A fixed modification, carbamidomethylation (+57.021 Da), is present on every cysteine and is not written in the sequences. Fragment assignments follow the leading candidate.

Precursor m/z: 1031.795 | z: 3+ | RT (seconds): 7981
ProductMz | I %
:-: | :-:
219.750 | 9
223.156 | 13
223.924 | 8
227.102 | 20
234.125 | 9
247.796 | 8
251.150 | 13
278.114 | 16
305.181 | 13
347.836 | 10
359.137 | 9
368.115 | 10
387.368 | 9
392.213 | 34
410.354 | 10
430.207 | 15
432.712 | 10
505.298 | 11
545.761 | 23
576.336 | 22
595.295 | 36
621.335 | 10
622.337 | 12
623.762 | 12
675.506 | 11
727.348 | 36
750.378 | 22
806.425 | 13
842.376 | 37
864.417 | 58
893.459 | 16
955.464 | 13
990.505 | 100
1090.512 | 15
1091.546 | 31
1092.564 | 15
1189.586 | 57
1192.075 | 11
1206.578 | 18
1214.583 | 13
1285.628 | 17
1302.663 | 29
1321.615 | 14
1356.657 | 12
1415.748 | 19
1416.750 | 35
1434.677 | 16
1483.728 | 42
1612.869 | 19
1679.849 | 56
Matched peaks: 305.18 [y3 +SAK], 392.21 [y4 +S], 505.30 [y5 +L], 576.34 [y6 +A], 806.43 [y8 +TE], 893.46 [y9 +S], 990.51 [y10 +P], 1091.55 [y11 +T], 1206.58 [y12 +D], 1434.68 [y14 +NN], 278.11 [b2 +YN]
Call: YNNDDSLGIAFMGNFNNDTPSTEALSSAK (prob. 90%)
Chemical formula: C131H197N35O50S
Calculated monoisotopic mass: 3092.3669 Da
Intensity explained: 27%
Cleavages seen: 11 of 28
Protein: Peptidoglycan recognition protein 5 (pglyrp5, A0A671V1U8)
Location: 95-123
Probably co-isolated: HIADLAENPEVILPVPAFNVINGGSHAGNK [z=3] - 251.15 [b2], 621.34 [b6], 727.35 [y8], 750.38 [b7], 864.42 [b8], 1090.51 [b10], 1189.59 [b11], 1302.66 [b12], 1415.75 [b13]

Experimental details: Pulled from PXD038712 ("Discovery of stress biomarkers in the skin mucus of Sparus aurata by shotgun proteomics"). The sample comes from Sparus aurata. Recorded for this sample: material: skin mucus; treatment: hypoxia. Digestion protease: trypsin. These spectra were measured on Q Exactive.